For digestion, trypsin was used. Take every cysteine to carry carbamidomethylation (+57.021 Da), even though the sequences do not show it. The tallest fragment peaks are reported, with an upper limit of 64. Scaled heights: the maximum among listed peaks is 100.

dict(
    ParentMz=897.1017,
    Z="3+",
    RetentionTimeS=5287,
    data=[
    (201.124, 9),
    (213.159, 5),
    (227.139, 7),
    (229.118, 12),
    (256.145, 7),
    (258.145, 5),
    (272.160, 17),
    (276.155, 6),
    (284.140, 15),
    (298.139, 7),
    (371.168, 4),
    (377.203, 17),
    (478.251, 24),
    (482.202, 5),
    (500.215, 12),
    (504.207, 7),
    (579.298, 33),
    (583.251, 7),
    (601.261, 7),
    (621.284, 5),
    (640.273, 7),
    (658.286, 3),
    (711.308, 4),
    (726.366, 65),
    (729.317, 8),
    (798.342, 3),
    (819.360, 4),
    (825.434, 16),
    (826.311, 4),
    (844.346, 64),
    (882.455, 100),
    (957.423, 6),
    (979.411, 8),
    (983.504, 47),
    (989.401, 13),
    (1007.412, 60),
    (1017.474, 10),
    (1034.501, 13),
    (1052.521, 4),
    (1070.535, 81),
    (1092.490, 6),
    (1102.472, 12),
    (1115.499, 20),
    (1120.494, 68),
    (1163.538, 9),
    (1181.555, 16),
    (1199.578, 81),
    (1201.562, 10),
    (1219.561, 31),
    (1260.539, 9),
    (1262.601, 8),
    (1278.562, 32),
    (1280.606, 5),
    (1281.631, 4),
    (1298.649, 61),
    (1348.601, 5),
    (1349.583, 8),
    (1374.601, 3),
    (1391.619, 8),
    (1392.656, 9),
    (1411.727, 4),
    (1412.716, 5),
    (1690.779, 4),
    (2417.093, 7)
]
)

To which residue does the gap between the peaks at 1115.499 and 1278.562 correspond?
The distance between the peaks is 163.063, which fits the residue mass of tyrosine (Y), 163.063.

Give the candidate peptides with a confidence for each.
SAIPWSETGADYIVESTGVFTTTEK
Match confidence: 0.99

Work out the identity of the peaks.
882.455: y8; 1199.578: y11; 1070.535: y10; 726.366: y6; 1298.649: y12; 983.504: y9; 579.298: y5; 1278.562: b12; 478.251: y4; 1115.499: b11; 377.203: y3; 272.160: b3; 825.434: y7; 284.140: internal PW; 500.215: internal PWSE; 229.118: internal VE; 201.124: internal VE-CO; 601.261: internal PWSET; 504.207: internal WSET; 256.145: internal PW-CO; 276.155: y2; 258.145: y2-H2O; 213.159: internal IV; 1281.631: y12-NH3; 1052.521: y10-H2O; 1411.727: y13; 658.286: internal PWSETG

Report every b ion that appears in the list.
b3, b11 and b12.

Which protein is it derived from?
Glyceraldehyde-3-phosphate dehydrogenase (GPD, Q8WZN0), residues 82 to 106.

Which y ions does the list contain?
y2, y3, y4, y5, y6, y7, y8, y9, y10, y11, y12 and y13.